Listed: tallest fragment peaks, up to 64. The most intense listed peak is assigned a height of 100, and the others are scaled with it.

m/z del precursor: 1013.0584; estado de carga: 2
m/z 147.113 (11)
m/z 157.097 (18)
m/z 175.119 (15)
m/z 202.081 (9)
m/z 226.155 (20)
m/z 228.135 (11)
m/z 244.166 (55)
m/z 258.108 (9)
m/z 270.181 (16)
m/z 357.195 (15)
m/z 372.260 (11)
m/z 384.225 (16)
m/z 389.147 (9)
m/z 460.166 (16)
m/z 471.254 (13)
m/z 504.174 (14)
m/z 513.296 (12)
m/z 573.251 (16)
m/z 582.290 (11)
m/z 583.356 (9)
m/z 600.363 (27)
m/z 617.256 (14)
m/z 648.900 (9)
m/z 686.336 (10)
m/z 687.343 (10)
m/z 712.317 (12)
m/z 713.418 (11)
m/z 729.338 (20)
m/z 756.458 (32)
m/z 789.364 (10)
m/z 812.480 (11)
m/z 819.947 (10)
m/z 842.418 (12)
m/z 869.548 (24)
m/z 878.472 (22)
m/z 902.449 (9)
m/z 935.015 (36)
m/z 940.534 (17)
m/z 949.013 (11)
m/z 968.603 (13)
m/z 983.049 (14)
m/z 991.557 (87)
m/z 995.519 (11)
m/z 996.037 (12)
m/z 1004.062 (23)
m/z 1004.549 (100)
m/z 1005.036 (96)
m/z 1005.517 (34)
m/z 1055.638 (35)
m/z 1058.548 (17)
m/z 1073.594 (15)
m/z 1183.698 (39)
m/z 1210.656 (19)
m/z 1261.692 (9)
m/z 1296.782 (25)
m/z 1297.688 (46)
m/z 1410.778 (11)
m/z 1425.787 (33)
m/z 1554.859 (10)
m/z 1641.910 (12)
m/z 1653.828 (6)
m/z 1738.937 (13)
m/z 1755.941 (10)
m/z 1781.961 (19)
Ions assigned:
  147.113 y1
  244.166 y2
  372.260 y3
  600.363 y5
  756.458 y6
  869.548 y7
  968.603 y8
  1055.638 y9
  1183.698 y10
  1296.782 y11
  648.900 y11 2+
  713.418 y12 2+
  1554.859 y13
  1641.910 y14
  1755.941 y15
  878.472 y15 2+
  935.015 y16 2+
  157.097 b1
  270.181 b2
  384.225 b3
  471.254 b4
  729.338 b6
  842.418 b7
  1425.787 b12
  1781.961 b15
  226.155 y2-H2O
  583.356 y10-H2O 2+
  1738.937 y15-NH3
  582.290 b5-H2O
  712.317 b6-NH3
  1004.062 precursor-H2O 2+
  1004.549 precursor-NH3 2+
  202.081 int(NS)
  228.135 int(IN)
  357.195 int(PMK)
  460.166 int(NSEE)
  513.296 int(RPMK)
Proposed sequence: [Carbamyl]-LINSEEIQSVIRPMKPK
Confidence in the match: 0.90
Bond coverage: 15 of 16
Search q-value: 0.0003
Source protein: Large ribosomal subunit protein uL4 C-terminal domain-containing protein (NEMVEDRAFT_v1g237610, A7SZ61)
Residues: 290-306
Organism: Nematostella vectensis

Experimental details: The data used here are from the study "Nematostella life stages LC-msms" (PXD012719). Organism: Nematostella vectensis. Proteolytic enzyme: trypsin. Fragmentation: HCD; instrument: Q Exactive.